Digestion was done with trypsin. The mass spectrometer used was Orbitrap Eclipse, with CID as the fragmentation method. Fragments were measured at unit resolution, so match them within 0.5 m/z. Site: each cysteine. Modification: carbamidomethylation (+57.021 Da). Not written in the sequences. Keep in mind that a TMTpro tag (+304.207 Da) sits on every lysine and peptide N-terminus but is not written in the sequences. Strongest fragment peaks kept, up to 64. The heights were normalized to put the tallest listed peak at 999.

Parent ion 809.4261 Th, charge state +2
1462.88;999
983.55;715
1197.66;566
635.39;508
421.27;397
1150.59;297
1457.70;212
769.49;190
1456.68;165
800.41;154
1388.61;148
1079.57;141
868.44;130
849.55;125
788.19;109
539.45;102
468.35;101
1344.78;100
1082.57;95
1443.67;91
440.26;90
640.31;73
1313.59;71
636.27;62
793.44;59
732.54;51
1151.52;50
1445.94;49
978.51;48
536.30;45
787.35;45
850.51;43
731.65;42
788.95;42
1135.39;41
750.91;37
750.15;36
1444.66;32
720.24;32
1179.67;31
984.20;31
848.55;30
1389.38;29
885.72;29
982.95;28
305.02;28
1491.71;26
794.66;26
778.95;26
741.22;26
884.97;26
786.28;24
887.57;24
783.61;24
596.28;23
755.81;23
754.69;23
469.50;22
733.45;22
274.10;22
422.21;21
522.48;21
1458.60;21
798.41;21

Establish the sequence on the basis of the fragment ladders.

A precursor at m/z 809.4261 with charge 2+ means a neutral mass of 1616.838 Da.

y ladder (C-terminus first), start = water + proton (19.018):
y2 274.10: +255.08 = perhaps R + V (order unknown)
y3 421.27: +147.17 = F
y4 536.30: +115.03 = D
y5 635.39: +99.09 = V
y7 849.55: +214.16 = perhaps D + V, or L/I + T (order unknown)
y8 978.51: +128.96 = E
y9 1079.57: +101.06 = T
y10 1150.59: +71.02 = A
Difference between MH+ and the last y ion: 467.25 = Y with the terminal +304.21

Start at 1.007 (a proton) and follow the b series from the N-terminus:
b1 468.35: +467.34 = Y with the terminal +304.21
b2 539.45: +71.10 = A
b3 640.31: +100.86 = T
b4 769.49: +129.18 = E
b5 868.44: +98.95 = V
b6 983.55: +115.11 = D
b7 1082.57: +99.02 = V
b8 1197.66: +115.09 = D
b9 1344.78: +147.12 = F
b10 1443.67: +98.89 = V
Delta (MH+ - H2O - last b): 156.16 = R

The peptide that matches is YATEVDVDFVR, with a calculated mass of 1616.837 Da.

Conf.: almost certain
Ions assigned:
274.10  y2
421.27  y3
422.21  y3 isotope
440.26  a1
468.35  b1
469.50  b1 isotope
536.30  y4
539.45  b2
635.39  y5
636.27  y5 isotope
640.31  b3
732.54  y6-H2O
769.49  b4
800.41  parent-H2O++
849.55  y7
868.44  b5
978.51  y8
983.55  b6
1079.57  y9
1082.57  b7
1150.59  y10
1151.52  y10 isotope
1179.67  b8-H2O
1197.66  b8
1344.78  b9
1443.67  b10
1444.66  b10 isotope